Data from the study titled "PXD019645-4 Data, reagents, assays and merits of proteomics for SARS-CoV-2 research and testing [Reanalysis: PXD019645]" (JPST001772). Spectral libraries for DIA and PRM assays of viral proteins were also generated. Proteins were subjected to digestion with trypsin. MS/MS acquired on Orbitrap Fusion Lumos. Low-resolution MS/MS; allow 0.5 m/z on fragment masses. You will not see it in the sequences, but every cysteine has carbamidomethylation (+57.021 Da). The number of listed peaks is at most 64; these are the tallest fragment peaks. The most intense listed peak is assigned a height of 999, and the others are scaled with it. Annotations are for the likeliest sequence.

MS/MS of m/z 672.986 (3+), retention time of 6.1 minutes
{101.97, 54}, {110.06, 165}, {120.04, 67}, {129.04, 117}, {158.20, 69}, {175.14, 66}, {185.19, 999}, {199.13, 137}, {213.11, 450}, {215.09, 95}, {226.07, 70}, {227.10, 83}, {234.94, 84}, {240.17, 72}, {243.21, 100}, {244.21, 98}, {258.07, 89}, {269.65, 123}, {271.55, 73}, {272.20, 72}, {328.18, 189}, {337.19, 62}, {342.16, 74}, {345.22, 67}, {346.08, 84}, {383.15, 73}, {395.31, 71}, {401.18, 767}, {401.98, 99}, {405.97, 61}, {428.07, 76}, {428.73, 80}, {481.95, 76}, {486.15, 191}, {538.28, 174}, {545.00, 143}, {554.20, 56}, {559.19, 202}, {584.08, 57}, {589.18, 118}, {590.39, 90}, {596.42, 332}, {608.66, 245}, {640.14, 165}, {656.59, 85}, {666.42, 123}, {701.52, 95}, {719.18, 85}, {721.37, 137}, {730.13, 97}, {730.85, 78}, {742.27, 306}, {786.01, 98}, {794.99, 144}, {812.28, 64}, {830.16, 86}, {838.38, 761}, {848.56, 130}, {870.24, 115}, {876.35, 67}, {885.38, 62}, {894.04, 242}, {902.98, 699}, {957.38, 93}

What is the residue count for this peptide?
It has 17 residues.

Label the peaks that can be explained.
175.14,y(1)
401.18,y(3)
538.28,y(4)
269.65,y(4)++
742.27,y(6)
870.24,y(7)
957.38,y(8)
545.00,y(9)++
608.66,y(10)++
666.42,y(11)++
794.99,y(13)++
838.38,y(14)++
902.98,y(15)++
640.14,y(16)+++
213.11,b(2)
342.16,b(3)
383.15,y(3)-H2O
721.37,y(12)-H2O++
786.01,y(13)-H2O++
894.04,y(15)-H2O++
848.56,b(15)-H2O++
185.19,a(2)
110.06,immonium H
120.04,immonium F
401.98,y(3) iso1

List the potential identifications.
  VLESEQDKMSQGFHPER 99%

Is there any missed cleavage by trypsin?
1 missed, following K8.

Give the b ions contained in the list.
b2 and b3.